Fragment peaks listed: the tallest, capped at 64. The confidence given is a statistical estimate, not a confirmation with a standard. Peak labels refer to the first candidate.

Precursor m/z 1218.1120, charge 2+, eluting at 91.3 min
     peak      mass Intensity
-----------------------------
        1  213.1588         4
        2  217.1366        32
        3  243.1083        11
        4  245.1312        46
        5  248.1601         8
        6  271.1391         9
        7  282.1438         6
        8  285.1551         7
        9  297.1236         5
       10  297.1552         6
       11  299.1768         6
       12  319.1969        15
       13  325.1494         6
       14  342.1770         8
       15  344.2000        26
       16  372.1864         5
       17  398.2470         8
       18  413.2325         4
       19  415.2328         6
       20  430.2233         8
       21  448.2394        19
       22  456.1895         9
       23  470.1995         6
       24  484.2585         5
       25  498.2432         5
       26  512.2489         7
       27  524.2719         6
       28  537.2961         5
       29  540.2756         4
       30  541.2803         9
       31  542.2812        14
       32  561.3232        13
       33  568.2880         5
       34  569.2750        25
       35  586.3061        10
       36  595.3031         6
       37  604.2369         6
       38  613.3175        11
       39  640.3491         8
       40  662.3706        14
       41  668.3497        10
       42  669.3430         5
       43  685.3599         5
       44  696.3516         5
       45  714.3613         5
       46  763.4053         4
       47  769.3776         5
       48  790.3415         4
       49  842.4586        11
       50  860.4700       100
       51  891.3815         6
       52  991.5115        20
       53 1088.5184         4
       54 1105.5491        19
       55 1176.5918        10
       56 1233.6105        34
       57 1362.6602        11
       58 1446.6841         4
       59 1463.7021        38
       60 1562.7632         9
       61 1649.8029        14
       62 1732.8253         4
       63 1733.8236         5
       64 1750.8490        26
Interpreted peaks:
* 248.1601 = y2 +TK
* 319.1969 = y3 +A
* 448.2394 = y4 +E
* 561.3232 = y5 +L
* 662.3706 = y6 +T
* 860.4700 = y8 +PT
* 991.5115 = y9 +M
* 1105.5491 = y10 +N
* 1176.5918 = y11 +A
* 1233.6105 = y12 +G
* 1362.6602 = y13 +E
* 1463.7021 = y14 +T
* 1562.7632 = y15 +V
* 1649.8029 = y16 +S
* 1750.8490 = y17 +T
* 245.1312 = b2 +ML
* 344.2000 = b3 +V
* 415.2328 = b4 +A
* 586.3061 = b6 +NG
* 842.4586 = y8-H2O
* 1088.5184 = y10-NH3
* 1446.6841 = y14-NH3
* 1732.8253 = y17-H2O
* 1733.8236 = y17-NH3
* 512.2489 = b5-NH3
* 568.2880 = b6-H2O
* 569.2750 = b6-NH3
* 217.1366 = a2
* 213.1588 = int(LV)
* 243.1083 = int(ANG)
* 271.1391 = int(NGV)
* 285.1551 = int(VAN)
* 342.1770 = int(VANG)
* 372.1864 = int(NGVT)
* 542.2812 = int(PTTLE)
* 613.3175 = int(PTTLEA)
Rank 1: MLVANGVTSVTEGANMPTTLEATK - near certain, 99%
Explained intensity: 78%
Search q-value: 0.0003

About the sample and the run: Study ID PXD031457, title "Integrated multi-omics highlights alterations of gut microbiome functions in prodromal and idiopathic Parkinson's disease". Multi-omics study (metagenomics, metatranscriptomics, metabolomics and metaproteomics) of fecal microbiomes from people with Parkinson's disease, people with idiopathic REM sleep behaviour disorder (a prodrome of Parkinson's disease) and healthy controls. These runs are label-free metaproteomics of stool samples, aimed at functional differences of the gut microbiome between the groups. Conditions of this sample: organism: human gut metagenome; material: feces. Digestion of the proteins employed trypsin. The instrument in this experiment was Q Exactive HF.